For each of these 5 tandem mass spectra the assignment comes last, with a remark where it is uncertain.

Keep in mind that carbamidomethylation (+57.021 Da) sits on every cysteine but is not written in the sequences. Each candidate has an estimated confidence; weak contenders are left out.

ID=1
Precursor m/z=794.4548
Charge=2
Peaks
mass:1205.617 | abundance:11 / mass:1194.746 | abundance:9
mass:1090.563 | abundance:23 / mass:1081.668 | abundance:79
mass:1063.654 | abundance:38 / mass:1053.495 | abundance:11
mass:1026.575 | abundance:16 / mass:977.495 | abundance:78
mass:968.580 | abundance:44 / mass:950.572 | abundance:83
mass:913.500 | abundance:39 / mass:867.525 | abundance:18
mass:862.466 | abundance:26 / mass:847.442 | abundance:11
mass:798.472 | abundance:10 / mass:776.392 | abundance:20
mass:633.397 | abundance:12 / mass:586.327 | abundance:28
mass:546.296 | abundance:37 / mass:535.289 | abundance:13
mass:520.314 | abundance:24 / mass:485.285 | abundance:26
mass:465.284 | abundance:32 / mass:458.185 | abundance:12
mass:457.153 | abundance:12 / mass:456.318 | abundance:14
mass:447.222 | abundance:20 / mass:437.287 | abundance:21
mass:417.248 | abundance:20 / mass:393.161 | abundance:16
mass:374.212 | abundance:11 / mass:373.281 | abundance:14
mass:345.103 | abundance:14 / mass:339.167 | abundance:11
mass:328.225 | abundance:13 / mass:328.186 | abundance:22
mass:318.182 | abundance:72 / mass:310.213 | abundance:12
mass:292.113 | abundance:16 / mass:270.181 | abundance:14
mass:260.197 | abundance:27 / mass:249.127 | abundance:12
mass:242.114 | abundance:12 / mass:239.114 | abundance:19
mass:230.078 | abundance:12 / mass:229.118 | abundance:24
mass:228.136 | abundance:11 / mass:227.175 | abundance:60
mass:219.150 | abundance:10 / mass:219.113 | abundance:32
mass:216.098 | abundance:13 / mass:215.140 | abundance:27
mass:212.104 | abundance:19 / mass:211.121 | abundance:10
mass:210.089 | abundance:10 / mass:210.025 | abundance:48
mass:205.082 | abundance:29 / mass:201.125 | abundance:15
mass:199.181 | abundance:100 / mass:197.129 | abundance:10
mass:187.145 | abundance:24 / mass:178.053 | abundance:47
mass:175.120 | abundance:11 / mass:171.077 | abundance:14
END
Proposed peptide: not identified

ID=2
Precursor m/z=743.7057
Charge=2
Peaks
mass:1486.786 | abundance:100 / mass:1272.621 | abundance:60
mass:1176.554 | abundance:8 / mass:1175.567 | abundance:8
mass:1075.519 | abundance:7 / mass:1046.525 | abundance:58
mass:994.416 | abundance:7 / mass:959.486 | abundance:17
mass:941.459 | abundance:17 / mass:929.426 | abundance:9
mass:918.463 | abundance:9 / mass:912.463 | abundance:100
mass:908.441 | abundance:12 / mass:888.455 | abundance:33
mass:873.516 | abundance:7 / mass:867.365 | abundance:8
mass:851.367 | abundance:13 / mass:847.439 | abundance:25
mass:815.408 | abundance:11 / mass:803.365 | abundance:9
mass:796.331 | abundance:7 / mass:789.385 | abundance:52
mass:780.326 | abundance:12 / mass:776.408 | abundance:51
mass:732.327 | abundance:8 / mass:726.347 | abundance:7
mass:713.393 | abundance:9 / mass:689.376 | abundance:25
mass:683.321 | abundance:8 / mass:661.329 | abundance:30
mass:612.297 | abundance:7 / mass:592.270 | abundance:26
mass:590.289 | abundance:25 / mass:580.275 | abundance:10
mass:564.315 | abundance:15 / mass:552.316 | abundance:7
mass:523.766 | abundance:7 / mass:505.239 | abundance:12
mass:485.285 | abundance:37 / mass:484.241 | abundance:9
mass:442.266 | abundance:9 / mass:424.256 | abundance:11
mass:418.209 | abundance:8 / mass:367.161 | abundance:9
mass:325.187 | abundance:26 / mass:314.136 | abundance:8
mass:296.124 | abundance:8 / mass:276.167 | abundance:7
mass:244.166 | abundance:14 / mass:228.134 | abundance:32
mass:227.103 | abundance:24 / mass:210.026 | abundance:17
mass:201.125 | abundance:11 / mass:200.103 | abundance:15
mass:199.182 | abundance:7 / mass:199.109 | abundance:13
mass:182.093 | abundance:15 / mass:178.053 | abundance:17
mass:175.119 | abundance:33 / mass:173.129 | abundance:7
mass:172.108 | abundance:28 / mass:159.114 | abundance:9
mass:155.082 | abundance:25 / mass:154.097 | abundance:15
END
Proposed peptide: unknown

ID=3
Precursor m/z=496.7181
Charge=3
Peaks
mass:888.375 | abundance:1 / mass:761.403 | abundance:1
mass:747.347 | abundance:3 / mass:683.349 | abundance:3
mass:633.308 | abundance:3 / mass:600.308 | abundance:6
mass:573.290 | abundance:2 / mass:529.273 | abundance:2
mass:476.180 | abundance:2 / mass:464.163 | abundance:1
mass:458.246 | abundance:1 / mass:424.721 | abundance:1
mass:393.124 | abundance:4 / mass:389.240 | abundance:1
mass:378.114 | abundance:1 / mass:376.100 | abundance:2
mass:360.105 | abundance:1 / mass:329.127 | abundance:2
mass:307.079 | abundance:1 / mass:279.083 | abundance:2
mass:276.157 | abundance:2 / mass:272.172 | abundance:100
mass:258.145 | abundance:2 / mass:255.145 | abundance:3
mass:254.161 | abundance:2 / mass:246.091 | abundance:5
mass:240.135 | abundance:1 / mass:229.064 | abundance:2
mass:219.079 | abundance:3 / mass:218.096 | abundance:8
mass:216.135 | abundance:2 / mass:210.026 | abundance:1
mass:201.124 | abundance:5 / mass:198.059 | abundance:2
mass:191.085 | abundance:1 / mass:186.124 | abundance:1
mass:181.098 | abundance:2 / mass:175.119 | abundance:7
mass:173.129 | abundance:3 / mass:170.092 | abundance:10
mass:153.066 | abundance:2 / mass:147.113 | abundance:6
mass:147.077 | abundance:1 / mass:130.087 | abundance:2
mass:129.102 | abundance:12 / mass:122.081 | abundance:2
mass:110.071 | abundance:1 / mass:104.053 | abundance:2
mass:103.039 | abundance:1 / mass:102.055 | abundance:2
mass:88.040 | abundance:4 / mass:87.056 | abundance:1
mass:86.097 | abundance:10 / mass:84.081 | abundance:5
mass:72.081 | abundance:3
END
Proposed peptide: no peptide assigned

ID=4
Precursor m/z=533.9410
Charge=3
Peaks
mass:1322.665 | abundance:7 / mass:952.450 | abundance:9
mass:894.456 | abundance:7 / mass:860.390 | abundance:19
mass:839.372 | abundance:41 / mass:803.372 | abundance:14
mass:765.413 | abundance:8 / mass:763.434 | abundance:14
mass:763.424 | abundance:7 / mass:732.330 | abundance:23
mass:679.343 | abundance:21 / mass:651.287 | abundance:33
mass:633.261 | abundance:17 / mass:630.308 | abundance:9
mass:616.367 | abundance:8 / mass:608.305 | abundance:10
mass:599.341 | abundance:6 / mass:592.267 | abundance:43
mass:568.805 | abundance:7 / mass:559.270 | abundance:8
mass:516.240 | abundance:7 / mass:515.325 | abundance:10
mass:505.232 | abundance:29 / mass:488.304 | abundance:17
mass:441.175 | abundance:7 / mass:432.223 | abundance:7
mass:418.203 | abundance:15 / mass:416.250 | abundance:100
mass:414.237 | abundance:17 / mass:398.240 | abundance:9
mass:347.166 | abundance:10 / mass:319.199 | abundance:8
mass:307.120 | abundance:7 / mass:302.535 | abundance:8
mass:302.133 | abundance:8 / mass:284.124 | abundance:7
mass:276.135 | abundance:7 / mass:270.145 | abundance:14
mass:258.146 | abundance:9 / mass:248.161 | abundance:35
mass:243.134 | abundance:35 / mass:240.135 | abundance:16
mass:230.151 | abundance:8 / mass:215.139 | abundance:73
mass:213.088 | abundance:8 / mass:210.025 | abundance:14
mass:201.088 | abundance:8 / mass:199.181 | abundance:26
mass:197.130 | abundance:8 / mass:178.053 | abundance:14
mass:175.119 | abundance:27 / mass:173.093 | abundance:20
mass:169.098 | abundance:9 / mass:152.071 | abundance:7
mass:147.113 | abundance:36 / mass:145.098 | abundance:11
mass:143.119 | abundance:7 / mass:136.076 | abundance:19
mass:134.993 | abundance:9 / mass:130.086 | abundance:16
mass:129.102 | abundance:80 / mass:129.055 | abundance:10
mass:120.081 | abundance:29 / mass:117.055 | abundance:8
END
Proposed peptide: no peptide assigned

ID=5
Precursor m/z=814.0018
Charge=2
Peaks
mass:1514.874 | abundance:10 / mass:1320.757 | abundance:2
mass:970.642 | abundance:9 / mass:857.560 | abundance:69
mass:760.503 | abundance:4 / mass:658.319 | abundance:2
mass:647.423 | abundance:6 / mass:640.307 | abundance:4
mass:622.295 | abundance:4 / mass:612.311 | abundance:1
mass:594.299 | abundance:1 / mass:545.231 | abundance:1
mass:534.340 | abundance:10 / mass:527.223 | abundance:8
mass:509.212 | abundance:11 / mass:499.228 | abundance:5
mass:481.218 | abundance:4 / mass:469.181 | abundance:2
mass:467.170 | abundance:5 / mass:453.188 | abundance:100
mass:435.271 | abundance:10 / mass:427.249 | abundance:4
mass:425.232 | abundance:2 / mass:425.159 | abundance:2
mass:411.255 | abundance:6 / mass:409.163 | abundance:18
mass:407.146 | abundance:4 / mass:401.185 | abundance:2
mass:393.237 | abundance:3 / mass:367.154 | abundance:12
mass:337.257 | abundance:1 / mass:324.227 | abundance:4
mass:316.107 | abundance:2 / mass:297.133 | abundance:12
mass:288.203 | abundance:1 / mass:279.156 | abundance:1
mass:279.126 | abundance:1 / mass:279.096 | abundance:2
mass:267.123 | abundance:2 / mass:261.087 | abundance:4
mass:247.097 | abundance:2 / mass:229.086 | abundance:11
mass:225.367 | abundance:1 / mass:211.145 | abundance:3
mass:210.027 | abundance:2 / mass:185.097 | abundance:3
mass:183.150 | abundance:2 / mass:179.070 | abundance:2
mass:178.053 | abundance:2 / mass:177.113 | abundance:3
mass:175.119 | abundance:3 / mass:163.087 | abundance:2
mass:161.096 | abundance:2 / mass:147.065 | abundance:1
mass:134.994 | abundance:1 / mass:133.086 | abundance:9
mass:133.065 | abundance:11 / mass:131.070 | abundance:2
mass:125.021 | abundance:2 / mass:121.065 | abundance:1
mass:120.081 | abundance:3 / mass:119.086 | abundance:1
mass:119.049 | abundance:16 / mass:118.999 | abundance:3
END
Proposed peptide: no confident match

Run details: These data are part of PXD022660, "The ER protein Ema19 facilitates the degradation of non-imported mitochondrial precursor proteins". The study covers Chlamydomonas reinhardtii and Saccharomyces cerevisiae. The enzyme used for digestion was trypsin. The instrument in this experiment was Q Exactive HF. Fragment m/z values are singly charged equivalents where a charge could be assigned, and as recorded otherwise.